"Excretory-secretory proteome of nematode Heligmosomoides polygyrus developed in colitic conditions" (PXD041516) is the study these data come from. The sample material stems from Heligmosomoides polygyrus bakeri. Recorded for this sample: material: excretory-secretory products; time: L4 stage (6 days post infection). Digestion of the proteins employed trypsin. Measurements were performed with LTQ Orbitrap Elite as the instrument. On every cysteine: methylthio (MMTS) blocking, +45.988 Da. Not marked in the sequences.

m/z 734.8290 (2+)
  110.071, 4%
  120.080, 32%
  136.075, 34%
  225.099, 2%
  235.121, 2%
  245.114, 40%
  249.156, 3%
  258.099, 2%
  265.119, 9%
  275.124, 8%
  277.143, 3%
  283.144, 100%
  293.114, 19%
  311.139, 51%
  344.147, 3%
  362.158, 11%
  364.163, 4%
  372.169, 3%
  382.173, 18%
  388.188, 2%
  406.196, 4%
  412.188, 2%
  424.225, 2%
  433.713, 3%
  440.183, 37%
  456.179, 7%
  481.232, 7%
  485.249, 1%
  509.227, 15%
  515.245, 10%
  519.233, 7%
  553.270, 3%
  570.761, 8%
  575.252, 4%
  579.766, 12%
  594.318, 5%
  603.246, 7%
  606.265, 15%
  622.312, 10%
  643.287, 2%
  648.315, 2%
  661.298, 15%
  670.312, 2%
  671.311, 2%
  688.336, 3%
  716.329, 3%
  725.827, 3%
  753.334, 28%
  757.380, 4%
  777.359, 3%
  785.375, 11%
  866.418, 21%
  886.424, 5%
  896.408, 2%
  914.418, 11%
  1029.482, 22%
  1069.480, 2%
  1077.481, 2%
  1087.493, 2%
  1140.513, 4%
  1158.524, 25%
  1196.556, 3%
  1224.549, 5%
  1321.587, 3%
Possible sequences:
- FYEYLFSHHPE, probability 0.99
Modified residues: none
Calculated monoisotopic mass: 1467.6459 Da
Mass error: -1.7 ppm
Matched intensity: 87%
Precursor neutral mass: 1467.643 Da
Order not fixed by the main ion series: F1-Y2, P10-E11
Interpreted peaks: 110.071: imm(H), 120.080: imm(F), 136.075: imm(Y), 225.099: internal SH, 235.121: internal HP, 245.114: y2+, 265.119: internal YE-CO, 275.124: internal HH, 283.144: a2+, 293.114: internal YE, 311.139: b2+, 344.147: internal SHH-H2O, 362.158: internal SHH, 364.163: y3-H2O+, 372.169: internal FSH, 382.173: y3+, 388.188: internal EYL-H2O, 406.196: internal EYL, 412.188: a3+, 424.225: internal YLF, 433.713: y7++, 440.183: b3+, 456.179: internal YEY, 485.249: internal LFSH, 509.227: internal FSHH, 515.245: y8++, 519.233: y4+, 553.270: internal EYLF, 570.761: y9-H2O++, 575.252: a4+, 579.766: y9++, 603.246: b4+, 606.265: y5+, 688.336: a5+, 716.329: b5+, 725.827: precursor-H2O++, 753.334: y6+, 866.418: y7+, 1029.482: y8+, 1069.480: b8-H2O+, 1087.493: b8+, 1140.513: y9-H2O+, 1158.524: y9+, 1196.556: a9+, 1224.549: b9+